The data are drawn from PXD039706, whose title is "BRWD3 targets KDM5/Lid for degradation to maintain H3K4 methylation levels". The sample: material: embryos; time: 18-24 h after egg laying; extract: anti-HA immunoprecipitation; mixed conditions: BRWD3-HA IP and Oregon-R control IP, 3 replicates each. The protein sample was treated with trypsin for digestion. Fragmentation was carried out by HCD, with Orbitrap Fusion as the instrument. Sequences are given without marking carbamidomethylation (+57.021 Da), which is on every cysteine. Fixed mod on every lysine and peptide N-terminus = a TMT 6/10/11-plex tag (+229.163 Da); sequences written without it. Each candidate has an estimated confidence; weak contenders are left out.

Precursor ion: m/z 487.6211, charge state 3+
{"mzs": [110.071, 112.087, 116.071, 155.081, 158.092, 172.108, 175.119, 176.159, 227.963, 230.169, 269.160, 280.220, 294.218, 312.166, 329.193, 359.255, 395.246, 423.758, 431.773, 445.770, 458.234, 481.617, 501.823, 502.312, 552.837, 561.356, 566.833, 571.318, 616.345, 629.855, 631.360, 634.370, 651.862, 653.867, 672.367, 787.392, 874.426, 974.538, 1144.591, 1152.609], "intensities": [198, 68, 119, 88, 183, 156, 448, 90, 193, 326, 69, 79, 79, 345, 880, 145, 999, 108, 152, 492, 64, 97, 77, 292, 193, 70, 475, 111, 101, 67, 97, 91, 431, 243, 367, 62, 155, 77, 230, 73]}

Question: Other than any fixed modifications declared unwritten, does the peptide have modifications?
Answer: None to report.

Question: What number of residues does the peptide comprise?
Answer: A total of 9 residues.

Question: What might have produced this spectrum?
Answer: KSDTIEPGR
Estimated confidence: 0.99

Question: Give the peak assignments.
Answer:
- immonium R-NH3, 112.087
- internal-PG, 155.081
- y1-NH3, 158.092
- y1, 175.119
- tag ion, 230.169
- b1^2, 294.218
- y3-NH3, 312.166
- y3, 329.193
- b3^2, 395.246
- b4^2, 445.770
- y4, 458.234
- precursor-H2O^3, 481.617
- b5^2, 502.312
- b6^2, 566.833
- y5, 571.318
- y6, 672.367
- y7, 787.392
- y8, 874.426

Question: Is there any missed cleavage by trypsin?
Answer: Number missed: 1, directly after K1.

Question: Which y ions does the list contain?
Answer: y1, y3, y4, y5, y6, y7 and y8.

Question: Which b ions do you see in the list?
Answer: b1, b3, b4, b5 and b6.

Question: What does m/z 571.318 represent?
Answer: m/z 571.318 = y5; the last 5 residues (IEPGR), charge 1+.